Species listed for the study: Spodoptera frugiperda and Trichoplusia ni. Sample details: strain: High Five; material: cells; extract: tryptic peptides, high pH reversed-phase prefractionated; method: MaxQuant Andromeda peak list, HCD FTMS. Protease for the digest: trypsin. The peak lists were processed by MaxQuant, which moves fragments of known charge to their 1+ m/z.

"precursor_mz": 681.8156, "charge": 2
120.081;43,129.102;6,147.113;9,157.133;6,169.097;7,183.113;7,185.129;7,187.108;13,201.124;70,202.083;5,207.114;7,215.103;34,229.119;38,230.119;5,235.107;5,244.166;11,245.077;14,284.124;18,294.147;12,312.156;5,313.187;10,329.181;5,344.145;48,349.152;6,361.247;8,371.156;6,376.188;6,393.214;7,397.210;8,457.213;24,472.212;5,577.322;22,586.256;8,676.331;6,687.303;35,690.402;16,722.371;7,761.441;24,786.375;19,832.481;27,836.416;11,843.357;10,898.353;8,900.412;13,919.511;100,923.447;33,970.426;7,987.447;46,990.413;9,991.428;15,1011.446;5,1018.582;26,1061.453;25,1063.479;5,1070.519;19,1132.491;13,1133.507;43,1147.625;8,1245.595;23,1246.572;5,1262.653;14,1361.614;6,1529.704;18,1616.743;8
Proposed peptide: DLFSNVTEYM[+15.9949]K
Conf.: 0.99
Next best: none
Chemical formula: C60H91N13O21S
Explained intensity: 39%
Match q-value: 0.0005
Measured neutral mass: 1361.617 Da
Residues whose order the peaks leave open: D1-L2
Labelled peaks:
120.081;43 <imm F>,129.102;6 <y1-H2O>,147.113;9 <y1>,157.133;6 <none>,169.097;7 <none>,183.113;7 <none>,185.129;7 <none>,187.108;13 <none>,201.124;70 <a2>,202.083;5 <none>,207.114;7 <none>,215.103;34 <none>,229.119;38 <b2>,230.119;5 <none>,235.107;5 <none>,244.166;11 <none>,245.077;14 <none>,284.124;18 <none>,294.147;12 <y2>,312.156;5 <none>,313.187;10 <none>,329.181;5 <none>,344.145;48 <none>,349.152;6 <internal-FSN>,361.247;8 <none>,371.156;6 <none>,376.188;6 <b3>,393.214;7 <y3-CH4SO>,397.210;8 <none>,457.213;24 <y3>,472.212;5 <none>,577.322;22 <none>,586.256;8 <y4>,676.331;6 <b6>,687.303;35 <y5>,690.402;16 <none>,722.371;7 <y6-CH4SO>,761.441;24 <none>,786.375;19 <y6>,832.481;27 <none>,836.416;11 <y7-CH4SO>,843.357;10 <none>,898.353;8 <none>,900.412;13 <y7>,919.511;100 <none>,923.447;33 <y8-CH4SO>,970.426;7 <y8-NH3>,987.447;46 <y8>,990.413;9 <none>,991.428;15 <none>,1011.446;5 <none>,1018.582;26 <none>,1061.453;25 <none>,1063.479;5 <none>,1070.519;19 <y9-CH4SO>,1132.491;13 <none>,1133.507;43 <none>,1147.625;8 <none>,1245.595;23 <none>,1246.572;5 <none>,1262.653;14 <none>,1361.614;6 <none>,1529.704;18 <none>,1616.743;8 <none>